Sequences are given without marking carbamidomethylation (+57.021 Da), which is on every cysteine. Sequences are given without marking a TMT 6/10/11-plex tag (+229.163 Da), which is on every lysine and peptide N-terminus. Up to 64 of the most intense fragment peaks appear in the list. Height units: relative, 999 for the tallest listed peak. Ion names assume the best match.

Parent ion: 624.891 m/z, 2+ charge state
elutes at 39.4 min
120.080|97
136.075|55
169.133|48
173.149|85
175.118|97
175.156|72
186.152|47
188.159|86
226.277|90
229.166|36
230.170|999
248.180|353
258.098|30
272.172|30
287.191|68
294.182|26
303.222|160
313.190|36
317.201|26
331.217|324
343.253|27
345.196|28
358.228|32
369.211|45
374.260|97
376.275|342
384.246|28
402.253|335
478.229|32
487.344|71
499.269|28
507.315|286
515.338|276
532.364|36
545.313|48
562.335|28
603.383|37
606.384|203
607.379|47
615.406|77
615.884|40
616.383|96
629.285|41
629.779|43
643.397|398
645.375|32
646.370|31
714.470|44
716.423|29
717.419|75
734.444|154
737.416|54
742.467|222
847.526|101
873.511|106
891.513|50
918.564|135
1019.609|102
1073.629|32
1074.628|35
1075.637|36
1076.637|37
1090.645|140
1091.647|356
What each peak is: 376.275 [y(1)], 507.315 [y(2)], 606.384 [y(3)], 734.444 [y(4)], 847.526 [y(5)], 918.564 [y(6)], 331.217 [b(1)], 402.253 [b(2)], 515.338 [b(3)], 643.397 [b(4)], 742.467 [b(5)], 873.511 [b(6)], 717.419 [y(4)-NH3], 384.246 [b(2)-H2O], 303.222 [a(1)], 374.260 [a(2)], 487.344 [a(3)], 615.406 [a(4)], 714.470 [a(5)], 615.884 [precursor-H2O++], 616.383 [precursor-NH3++], 230.170 [tag ion]
Putative peptide: TALQVMK [secure, 99%]
Chemical formula: C50[13C]8H103N11[15N]2O14S | Monoisotopic mass: 1247.7677 Da | Share of listed intensity explained: 63% | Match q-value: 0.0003 | From protein: Cyclin-dependent kinase 4 inhibitor C (CDKN2C, P42773) | Protein's organism: Homo sapiens | Neutral mass: 1247.767 Da

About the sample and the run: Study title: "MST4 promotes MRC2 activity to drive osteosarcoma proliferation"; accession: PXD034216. Sampled organism(s): Homo sapiens. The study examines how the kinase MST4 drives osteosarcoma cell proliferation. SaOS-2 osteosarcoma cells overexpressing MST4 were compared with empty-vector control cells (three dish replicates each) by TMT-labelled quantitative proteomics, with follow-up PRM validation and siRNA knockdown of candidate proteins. The sample: strain: SaOS-2; material: osteosarcoma cells; tmt mix: MST4 overexpression and empty vector control, three replicates each. Digestion was done with trypsin. For these measurements the instrument was Orbitrap Fusion and fragmentation was done by HCD.